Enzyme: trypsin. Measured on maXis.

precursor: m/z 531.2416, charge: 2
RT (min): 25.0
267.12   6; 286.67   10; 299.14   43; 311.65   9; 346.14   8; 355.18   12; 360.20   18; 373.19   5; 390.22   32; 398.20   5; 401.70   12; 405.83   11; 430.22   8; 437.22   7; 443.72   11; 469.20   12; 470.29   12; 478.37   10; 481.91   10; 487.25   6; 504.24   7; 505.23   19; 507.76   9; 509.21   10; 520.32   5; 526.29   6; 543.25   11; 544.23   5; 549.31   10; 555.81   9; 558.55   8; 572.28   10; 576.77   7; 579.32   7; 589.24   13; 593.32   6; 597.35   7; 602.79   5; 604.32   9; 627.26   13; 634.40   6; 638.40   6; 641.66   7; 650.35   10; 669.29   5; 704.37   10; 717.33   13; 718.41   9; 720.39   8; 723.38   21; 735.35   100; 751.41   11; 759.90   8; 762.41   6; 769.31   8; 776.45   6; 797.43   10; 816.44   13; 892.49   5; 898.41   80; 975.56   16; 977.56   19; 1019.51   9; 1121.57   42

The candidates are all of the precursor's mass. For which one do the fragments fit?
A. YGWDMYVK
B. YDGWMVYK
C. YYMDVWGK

The answer is YYMDVWGK, option C.

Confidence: highly likely
Labelled peaks: 299.14 [a2] | 346.14 [internal MDV] | 373.19 [y3-NH3] | 390.22 [y3] | 604.32 [y5] | 717.33 [y6-H2O] | 735.35 [y6] | 898.41 [y7]